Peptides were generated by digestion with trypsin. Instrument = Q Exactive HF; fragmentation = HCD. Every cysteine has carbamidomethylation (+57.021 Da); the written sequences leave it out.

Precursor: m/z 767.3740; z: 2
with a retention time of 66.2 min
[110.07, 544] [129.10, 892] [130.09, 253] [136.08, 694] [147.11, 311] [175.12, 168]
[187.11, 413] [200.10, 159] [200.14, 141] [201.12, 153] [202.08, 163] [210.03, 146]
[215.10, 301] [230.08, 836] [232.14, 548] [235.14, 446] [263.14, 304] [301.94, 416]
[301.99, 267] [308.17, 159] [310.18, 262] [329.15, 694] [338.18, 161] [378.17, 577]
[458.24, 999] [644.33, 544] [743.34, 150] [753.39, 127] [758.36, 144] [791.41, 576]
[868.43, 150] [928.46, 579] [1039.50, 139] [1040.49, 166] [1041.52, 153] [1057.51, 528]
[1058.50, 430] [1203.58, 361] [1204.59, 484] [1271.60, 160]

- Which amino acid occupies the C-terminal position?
  Arginine, written R.

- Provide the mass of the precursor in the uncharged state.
  The value is 1532.733 Da, the product of (m/z − 1.00728) and 2.

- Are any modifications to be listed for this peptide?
  Yes. The peptide carries the following: deamidation on Q11.

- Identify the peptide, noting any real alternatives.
  - YVDVEHFSVPQ(deam)GR, probability 98%

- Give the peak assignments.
  imm H	110.07
imm Y	136.08
y1	175.12
int SV	187.11
int VD	215.10
y2	232.14
a2	235.14
b2	263.14
b3	378.17
y4	458.24
y6	644.33
b6	743.34
prec-H2O++	758.36
y7	791.41
y8	928.46
y9-H2O	1039.50
y9	1057.51
b9-H2O	1058.50
y11	1271.60

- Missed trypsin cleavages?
  No site was missed.